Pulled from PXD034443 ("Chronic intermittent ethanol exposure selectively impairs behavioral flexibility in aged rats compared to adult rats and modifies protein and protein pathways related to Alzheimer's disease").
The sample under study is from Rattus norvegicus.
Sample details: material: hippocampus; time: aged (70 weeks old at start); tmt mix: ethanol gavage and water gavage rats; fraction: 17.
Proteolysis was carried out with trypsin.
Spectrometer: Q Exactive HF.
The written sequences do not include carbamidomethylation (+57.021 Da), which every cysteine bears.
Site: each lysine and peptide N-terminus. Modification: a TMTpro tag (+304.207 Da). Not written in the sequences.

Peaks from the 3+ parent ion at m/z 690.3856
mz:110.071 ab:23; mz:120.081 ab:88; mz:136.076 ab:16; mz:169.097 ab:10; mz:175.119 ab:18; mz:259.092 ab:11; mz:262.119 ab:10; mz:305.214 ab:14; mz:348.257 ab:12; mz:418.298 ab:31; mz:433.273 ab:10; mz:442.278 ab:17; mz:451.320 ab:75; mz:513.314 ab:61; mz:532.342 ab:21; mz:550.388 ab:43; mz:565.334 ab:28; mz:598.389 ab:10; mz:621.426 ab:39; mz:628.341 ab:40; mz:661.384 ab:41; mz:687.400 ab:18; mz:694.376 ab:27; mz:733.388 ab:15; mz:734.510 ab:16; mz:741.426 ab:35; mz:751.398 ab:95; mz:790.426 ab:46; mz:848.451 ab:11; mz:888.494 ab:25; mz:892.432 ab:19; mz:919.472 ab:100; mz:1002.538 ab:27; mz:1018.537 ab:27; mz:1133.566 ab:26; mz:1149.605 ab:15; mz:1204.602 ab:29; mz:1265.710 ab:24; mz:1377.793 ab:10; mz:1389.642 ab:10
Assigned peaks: cleaved tag 305.214, b1 433.273, y1 451.320, b2 532.342, y2 550.388, y3 621.426, b3 661.384, y4 734.510, b4 790.426, b5 919.472, b6 1018.537, b7 1133.566, b8 1204.602
ID: QVEEEVDAMLAVK
Certainty: 99%
Lower-ranked matches: none close
Calculated mass: 2068.1371 Da
Error: -1.0 ppm
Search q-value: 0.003
Protein match: Synaptotagmin-1 (Syt1, P21707)
Peptide ends: one end was not made by the enzyme
Order taken from the database: none